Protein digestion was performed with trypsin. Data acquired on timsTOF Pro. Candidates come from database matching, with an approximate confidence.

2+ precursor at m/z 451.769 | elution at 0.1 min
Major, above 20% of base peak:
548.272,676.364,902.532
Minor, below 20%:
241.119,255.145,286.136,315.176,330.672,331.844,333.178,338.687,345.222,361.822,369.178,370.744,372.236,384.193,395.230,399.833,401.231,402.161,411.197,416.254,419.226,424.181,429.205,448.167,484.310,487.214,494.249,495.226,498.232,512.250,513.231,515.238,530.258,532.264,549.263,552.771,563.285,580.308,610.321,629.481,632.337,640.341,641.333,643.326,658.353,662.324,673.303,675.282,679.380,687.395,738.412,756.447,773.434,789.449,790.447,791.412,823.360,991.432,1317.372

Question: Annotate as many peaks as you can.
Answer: 676.364 = y6, 548.272 = y5, 902.532 = p, 419.226 = y4, 530.258 = y5-H2O, 658.353 = y6-H2O, 484.310 = b4, 789.449 = y7, 395.230 = y7^2+, 402.161 = int EGNT, 738.412 = b7-H2O, 338.687 = y6^2+

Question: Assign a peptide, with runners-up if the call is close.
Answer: LIKEGNTK
ID confidence: 98%

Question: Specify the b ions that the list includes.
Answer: b4.

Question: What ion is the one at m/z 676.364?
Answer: The signal at m/z 676.364 corresponds to y6, namely the last 6 residues (KEGNTK), charge 1+.

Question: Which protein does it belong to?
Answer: Protein translocase subunit SecA (secA, A0A1M5JL05), residues 356 to 363.

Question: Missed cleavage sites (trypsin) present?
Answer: The missed-cleavage count is 1, with no cut after K3.